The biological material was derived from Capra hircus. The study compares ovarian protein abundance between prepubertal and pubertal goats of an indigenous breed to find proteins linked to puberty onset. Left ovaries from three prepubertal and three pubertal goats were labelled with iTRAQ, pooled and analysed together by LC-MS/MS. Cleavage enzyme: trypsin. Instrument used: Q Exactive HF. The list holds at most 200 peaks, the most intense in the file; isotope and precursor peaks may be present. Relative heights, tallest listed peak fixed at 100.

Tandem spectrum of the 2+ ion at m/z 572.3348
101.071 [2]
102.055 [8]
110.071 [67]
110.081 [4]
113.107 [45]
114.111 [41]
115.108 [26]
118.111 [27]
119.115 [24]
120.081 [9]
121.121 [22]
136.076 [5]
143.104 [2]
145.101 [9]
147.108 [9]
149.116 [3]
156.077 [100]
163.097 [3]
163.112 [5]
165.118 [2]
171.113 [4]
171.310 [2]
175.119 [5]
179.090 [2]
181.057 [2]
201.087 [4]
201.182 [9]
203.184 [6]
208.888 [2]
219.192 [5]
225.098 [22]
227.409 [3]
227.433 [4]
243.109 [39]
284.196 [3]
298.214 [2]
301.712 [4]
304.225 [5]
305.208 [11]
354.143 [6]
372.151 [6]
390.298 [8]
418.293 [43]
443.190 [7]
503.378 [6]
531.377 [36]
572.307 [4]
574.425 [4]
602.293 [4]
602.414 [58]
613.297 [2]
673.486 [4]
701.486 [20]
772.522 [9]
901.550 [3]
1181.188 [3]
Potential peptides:
1. [+304.2054]-LLAVAESH, probability 99%
Modifications: an iTRAQ 8-plex tag on the N-terminus
Monoisotopic mass: 1142.6602 Da
Bond coverage: 7 of 7
Peak identities: y1 at 156.077; immonium H at 110.071; b3 at 602.414; tag reporter at 113.107; b1 at 418.293; tag reporter at 114.111; y2 at 243.109; b2 at 531.377; tag reporter at 118.111; tag reporter at 115.108; tag reporter at 119.115; y2-H2O at 225.098; tag reporter at 121.121; b4 at 701.486; b5 at 772.522; immonium E at 102.055; a1 at 390.298; y4 at 443.190; y3-H2O at 354.143; y3 at 372.151; a2 at 503.378; internal AV at 171.113; a3 at 574.425; internal AE at 201.087; internal LAV at 284.196; b6 at 901.550; y6 at 613.297